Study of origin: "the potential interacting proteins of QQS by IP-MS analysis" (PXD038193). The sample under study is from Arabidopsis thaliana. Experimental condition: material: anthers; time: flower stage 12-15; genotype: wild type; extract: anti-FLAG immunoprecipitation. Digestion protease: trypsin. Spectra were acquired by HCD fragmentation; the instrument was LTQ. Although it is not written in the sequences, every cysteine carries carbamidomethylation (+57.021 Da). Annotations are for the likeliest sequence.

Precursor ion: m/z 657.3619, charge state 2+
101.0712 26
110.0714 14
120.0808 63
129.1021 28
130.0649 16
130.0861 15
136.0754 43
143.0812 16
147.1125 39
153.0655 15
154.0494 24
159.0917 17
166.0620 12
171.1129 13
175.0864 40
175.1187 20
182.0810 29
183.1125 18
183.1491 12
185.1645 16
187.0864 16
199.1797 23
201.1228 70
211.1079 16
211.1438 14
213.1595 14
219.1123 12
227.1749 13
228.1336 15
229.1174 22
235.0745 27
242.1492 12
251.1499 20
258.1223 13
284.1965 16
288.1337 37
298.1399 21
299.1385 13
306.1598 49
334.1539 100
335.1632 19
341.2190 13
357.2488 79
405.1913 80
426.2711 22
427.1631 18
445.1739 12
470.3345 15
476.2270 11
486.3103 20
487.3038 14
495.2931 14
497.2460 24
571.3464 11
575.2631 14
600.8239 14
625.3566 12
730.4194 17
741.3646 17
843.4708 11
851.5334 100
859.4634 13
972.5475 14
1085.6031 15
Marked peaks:
mz,ion
147.1125,y1 +K
357.2488,y3 +PL
470.3345,y4 +L
851.5334,y8
426.2711,y8²⁺
1085.6031,y10 +SM(+15.99)
229.1174,b2 +EV
129.1021,y1-H2O
130.0861,y1-NH3
211.1079,b2-H2O
298.1399,b3-H2O
445.1739,b4-H2O
201.1228,a2
625.3566,prec-CH4SO²⁺
284.1965,internal GLL
495.2931,internal PNGLL
Assignment: EVSM(+15.99)PNGLLPLK - 0.90
Calculated monoisotopic mass: 1312.7061 Da | Mass error: +2.4 ppm | Matched intensity: 31% | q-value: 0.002 | Source protein: (thale cress) hypothetical protein (At1g56580, A0A178WAJ6) | Location: 31-42 | Protein's organism: Arabidopsis thaliana | Precursor neutral mass: 1312.709 Da | Order taken from the database: E1-V2, S3-M4, P5-L8, P10-L11
Another precursor seems to contribute: VLQLETAAGAAIR (2+, m/z 656.88): y1 175.1187, b2 213.1595, b3 341.2190, y8 730.4194, y9 859.4634, y10 972.5475